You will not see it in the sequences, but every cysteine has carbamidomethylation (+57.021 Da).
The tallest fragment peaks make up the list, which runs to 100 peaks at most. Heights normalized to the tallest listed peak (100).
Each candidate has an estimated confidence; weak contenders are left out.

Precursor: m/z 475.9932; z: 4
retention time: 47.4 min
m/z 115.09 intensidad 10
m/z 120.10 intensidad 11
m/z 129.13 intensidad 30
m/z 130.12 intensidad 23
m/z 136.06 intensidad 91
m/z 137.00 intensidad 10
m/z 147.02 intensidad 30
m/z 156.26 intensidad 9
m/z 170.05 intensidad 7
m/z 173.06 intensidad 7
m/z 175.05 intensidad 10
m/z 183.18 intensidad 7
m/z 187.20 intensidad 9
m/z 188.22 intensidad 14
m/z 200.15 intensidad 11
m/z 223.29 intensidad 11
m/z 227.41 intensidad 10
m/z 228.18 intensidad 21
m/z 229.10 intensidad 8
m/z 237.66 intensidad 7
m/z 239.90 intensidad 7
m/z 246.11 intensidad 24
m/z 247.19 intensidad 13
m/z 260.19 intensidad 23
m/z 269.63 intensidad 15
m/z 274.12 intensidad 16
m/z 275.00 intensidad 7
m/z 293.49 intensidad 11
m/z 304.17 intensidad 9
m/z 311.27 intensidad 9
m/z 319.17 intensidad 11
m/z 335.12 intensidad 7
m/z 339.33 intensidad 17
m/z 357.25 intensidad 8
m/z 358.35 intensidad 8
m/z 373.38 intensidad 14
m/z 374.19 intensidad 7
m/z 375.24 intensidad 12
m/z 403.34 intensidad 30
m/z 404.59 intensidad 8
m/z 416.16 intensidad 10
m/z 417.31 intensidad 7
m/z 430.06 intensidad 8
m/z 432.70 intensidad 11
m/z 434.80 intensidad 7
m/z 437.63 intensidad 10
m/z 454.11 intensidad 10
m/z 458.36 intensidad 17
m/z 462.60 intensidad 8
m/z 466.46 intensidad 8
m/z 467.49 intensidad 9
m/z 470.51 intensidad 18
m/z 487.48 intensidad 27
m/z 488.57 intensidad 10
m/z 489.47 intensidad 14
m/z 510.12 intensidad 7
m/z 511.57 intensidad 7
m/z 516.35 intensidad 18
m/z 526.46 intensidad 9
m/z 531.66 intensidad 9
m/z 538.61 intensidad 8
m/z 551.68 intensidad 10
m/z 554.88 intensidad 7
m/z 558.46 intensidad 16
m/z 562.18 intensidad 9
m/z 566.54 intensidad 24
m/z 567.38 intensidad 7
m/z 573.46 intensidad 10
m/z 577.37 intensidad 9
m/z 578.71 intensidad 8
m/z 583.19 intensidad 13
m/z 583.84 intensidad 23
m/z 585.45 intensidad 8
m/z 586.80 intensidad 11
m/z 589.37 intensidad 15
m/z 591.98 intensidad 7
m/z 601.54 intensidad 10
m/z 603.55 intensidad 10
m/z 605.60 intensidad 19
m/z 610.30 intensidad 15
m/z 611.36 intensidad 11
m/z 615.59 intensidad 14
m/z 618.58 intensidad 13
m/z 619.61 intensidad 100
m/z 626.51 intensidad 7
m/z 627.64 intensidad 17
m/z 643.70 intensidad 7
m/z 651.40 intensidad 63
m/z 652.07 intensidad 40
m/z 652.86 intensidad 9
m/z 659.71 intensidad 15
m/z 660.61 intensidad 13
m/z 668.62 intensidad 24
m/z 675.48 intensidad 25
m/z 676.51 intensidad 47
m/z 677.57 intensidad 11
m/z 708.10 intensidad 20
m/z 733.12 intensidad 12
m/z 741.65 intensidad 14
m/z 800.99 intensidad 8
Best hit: M[+15.9949]RVYYDRDADLNLIK
Assignment confidence: probable, 95%
Not ruled out: none close
Chemical formula: C83H133N23O26S
Theoretical neutral mass: 1899.9513 Da
Mass error: -4.0 ppm
Cleavages seen: 10 of 14
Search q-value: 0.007
Protein match: Ketol-acid reductoisomerase (NADP(+)) (ilvC, A9VZF3)
Protein positions: 1-15
Organism: Methylorubrum extorquens
Assigned peaks:
129.13 → y1-H2O
136.06 → imm Y
147.02 → y1
260.19 → y2
304.17 → b2
358.35 → y6++
373.38 → y3
403.34 → b3
487.48 → y4
488.57 → y4 isotope
558.46 → b8++
651.40 → b10++
668.62 → y11++
708.10 → b11++

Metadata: Sample from Methylorubrum extorquens PA1. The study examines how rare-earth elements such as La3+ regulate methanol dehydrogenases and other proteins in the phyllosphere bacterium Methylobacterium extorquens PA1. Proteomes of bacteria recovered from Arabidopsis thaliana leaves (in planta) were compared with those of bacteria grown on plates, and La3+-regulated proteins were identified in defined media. Conditions of this sample: strain: PA1; material: bacterial cells. Enzymatic digestion was performed using trypsin. Acquisition details: instrument Orbitrap Fusion, fragmentation HCD. Fragment m/z values are accurate only to about 0.5.